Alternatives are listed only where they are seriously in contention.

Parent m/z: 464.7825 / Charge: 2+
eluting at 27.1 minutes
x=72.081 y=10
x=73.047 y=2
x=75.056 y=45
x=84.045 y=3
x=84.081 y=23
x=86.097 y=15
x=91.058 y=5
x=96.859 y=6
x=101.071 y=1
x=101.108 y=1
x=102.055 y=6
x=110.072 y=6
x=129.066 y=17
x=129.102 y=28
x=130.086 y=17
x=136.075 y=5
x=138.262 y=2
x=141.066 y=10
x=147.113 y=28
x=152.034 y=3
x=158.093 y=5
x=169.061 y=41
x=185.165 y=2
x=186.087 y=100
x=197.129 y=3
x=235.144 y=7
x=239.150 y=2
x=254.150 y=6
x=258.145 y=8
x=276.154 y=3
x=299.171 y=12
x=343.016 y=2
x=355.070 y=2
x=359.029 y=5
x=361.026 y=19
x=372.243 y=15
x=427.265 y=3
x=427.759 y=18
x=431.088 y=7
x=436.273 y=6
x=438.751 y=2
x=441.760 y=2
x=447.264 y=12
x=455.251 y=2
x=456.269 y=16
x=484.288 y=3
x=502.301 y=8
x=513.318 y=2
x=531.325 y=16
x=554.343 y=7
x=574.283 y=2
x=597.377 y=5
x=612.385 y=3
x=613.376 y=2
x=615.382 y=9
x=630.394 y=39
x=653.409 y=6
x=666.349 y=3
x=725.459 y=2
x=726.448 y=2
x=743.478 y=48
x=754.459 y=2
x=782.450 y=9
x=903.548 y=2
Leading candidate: GQIVRVEK [99%]
Modifications: none
Formula: C40H73N13O12
Mass error: +0.3 ppm
Stretches of unproven order: none
Assignments:
  72.081 V immonium
  84.045 E-H2O immonium
  84.081 K-NH3 immonium
  86.097 L/I immonium
  101.071 Q immonium
  101.108 K immonium
  102.055 E immonium
  129.102 y1-H2O
  130.086 y1-NH3
  147.113 y1
  158.093 a2
  169.061 b2-NH3
  186.087 b2
  258.145 y2-H2O
  276.154 y2
  299.171 b3
  372.243 y6²⁺
  427.265 y7-H2O²⁺
  427.759 y7-NH3²⁺
  436.273 y7²⁺
  456.269 precursor-NH3²⁺
  484.288 int VRVE
  513.318 y4-H2O
  531.325 y4
  554.343 b5
  612.385 y5-H2O
  630.394 y5
  653.409 b6
  725.459 y6-H2O
  726.448 y6-NH3
  743.478 y6
  754.459 a7
  782.450 b7

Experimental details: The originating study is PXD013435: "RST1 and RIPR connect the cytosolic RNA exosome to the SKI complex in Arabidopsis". This sample is of Arabidopsis thaliana origin. Sample details: strain: Col-0; material: flower buds. Cleaved with trypsin. Spectra from Q Exactive.